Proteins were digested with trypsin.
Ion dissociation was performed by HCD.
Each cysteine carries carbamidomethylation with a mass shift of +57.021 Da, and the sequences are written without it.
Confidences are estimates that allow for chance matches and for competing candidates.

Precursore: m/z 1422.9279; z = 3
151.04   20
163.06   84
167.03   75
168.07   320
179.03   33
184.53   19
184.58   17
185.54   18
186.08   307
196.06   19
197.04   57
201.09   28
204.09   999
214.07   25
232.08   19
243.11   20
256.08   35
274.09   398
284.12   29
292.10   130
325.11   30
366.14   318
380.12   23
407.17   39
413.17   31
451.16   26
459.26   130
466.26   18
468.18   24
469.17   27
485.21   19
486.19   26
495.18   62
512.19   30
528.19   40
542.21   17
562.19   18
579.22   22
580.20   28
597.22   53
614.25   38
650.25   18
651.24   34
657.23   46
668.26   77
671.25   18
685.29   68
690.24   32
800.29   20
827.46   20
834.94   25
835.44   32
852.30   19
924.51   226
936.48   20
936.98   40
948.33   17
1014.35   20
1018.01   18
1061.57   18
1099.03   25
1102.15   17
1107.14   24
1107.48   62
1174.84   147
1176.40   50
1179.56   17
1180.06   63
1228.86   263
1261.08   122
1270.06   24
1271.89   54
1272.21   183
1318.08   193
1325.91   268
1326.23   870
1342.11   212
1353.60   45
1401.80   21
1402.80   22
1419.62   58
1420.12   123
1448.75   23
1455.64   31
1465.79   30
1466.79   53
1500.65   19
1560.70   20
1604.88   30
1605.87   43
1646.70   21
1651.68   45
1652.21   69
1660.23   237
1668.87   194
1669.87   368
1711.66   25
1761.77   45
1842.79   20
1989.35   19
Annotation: no ion series assigned
Suggested sequence: unknown
Measured neutral mass: 4265.762 Da